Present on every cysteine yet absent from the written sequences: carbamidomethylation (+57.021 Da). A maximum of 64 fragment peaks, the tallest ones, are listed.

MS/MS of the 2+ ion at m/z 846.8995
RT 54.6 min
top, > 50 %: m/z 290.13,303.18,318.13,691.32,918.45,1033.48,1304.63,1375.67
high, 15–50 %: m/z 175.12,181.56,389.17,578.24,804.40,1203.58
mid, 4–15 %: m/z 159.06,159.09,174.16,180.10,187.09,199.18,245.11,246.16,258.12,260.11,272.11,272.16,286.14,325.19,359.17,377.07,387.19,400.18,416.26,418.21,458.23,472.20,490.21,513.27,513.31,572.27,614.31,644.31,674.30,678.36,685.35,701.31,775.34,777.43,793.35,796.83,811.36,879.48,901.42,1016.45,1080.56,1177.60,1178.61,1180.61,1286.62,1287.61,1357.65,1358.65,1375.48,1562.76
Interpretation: MWATK[Acetyl]DNIICDQR (near certain, 99%)
Modified residues: acetylation on K5
Calculated mass: 1691.7760 Da
Error: +5.0 ppm
Intensity explained: 81%
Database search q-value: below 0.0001
Residues whose order the peaks leave open: M1-W2
Marked peaks:
175.12,y1
303.18,y2
418.21,y3
578.24,y4
691.32,y5
804.40,y6
918.45,y7
1033.48,y8
1203.58,y9
1304.63,y10
1375.67,y11
318.13,b2
389.17,b3
490.21,b4
775.34,b6
674.30,y5-NH3
901.42,y7-NH3
1016.45,y8-NH3
1286.62,y10-H2O
1287.61,y10-NH3
644.31,y10-NH3 2+
1357.65,y11-H2O
472.20,b4-H2O
290.13,a2
258.12,internal-WA
272.16,internal-TK[Acetyl]
286.14,internal-K[Acetyl]D
359.17,internal-WAT
387.19,internal-TK[Acetyl]D
400.18,internal-K[Acetyl]DN
458.23,internal-ATK[Acetyl]D
513.27,internal-K[Acetyl]DNI
159.09,Imm-W
1358.65,y11-H2O iso1

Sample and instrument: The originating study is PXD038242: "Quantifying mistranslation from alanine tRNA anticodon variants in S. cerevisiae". Sample origin: Saccharomyces cerevisiae. Cleaved with trypsin. Acquisition: HCD on Orbitrap Eclipse.